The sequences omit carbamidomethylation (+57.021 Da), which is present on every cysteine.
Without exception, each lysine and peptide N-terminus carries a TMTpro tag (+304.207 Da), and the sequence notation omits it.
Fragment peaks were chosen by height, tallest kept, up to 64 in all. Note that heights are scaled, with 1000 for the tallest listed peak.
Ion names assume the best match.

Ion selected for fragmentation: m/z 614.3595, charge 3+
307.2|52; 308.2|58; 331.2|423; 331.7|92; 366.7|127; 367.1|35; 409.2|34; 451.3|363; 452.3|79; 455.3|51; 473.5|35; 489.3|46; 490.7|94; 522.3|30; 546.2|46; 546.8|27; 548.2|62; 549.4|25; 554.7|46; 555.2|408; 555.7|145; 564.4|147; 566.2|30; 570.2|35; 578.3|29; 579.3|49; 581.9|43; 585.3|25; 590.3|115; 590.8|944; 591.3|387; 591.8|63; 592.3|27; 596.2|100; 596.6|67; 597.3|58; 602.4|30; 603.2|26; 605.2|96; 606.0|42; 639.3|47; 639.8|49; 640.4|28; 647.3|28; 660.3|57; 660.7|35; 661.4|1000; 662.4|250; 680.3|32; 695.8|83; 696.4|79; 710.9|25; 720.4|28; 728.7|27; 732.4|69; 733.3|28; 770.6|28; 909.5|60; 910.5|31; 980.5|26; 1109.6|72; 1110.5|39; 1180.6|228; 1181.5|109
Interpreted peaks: 451.3: y1 +K | 564.4: y2 +I | 661.4: y3 +P | 331.2: y3++ | 732.4: y4 +A | 366.7: y4++ | 489.3: b2 +AL | 909.5: b6 | 455.3: b6++ | 980.5: b7 +A | 490.7: b7++ | 1109.6: b8 +E | 555.2: b8++ | 1180.6: b9 +A | 590.8: b9++ | 639.3: b10++ +P | 695.8: b11++ +I | 452.3: y1 iso1 | 662.4: y3 iso1 | 733.3: y4 iso1 | 910.5: b6 iso1 | 1110.5: b8 iso1 | 1181.5: b9 iso1
Leading candidate: ALFGTDAEAPIK - near certain, 99%
Molecular formula: C72[13C]14H139N15[15N]4O24
Calculated monoisotopic mass: 1840.0591 Da
Precursor mass error: -1.3 ppm
Cleavages seen: 7 of 11
Species: Homo sapiens
Residues the ladder does not order: A1-L2, F3-D6

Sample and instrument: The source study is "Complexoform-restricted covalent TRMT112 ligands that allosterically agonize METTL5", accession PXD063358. Sample source (organism): Homo sapiens. Sample conditions: strain: Ramos; material: cells; extract: streptavidin enrichment of probe-labelled proteins (protein-directed ABPP); method: TMT multiplex, MS3, Orbitrap; multiplexed conditions: DMSO or competitors FWG-1A, FWG-1B, FWG-2A, FWG-2B (50 µM, 3 h) followed by alkyne probes FWG-3A, FWG-3B, FWG-4A, FWG-4B (10 µM, 1 h); fraction: 08. Proteins were digested with trypsin. The data were collected using CID fragmentation. Fragments were measured at unit resolution, so match them within 0.5 m/z.